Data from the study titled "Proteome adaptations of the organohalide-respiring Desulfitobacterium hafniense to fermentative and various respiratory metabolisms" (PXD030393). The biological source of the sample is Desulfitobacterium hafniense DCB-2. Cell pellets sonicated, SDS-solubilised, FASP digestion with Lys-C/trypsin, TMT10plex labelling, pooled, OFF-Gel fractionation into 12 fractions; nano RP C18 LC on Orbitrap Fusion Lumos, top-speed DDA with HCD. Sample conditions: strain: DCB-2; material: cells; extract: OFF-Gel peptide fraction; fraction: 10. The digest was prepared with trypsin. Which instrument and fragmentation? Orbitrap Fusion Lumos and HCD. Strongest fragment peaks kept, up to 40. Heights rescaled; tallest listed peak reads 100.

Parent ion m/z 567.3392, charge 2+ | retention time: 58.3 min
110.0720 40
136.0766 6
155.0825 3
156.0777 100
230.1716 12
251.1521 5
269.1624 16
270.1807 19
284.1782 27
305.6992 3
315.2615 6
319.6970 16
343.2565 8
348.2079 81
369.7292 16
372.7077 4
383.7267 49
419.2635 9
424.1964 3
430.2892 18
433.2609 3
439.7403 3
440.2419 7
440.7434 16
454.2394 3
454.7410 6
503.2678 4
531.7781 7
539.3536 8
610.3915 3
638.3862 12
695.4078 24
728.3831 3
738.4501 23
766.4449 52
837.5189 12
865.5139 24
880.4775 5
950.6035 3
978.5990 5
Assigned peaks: 110.07 (immonium H), 156.08 (y1), 230.17 (cleaved tag), 251.15 (y2-H2O), 269.16 (y2), 315.26 (a1), 319.70 (b4^2), 343.26 (b1), 348.21 (b5^2), 383.73 (b6^2), 430.29 (b2), 433.26 (b7^2), 539.35 (a3), 610.39 (a4), 638.39 (b4), 695.41 (b5), 738.45 (a6), 766.44 (b6), 837.52 (a7), 865.51 (b7), 950.60 (a8), 978.60 (b8)
Ranking:
* [+229.1629]-LSHAGAVIH, 99%
Molecular formula: C48[13C]4H85N14[15N]O13
Calculated mass: 1132.6556 Da
Matched intensity: 78%
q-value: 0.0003
Species: Desulfitobacterium hafniense
Observed mass: 1132.664 Da
Order taken from the database: H3-A4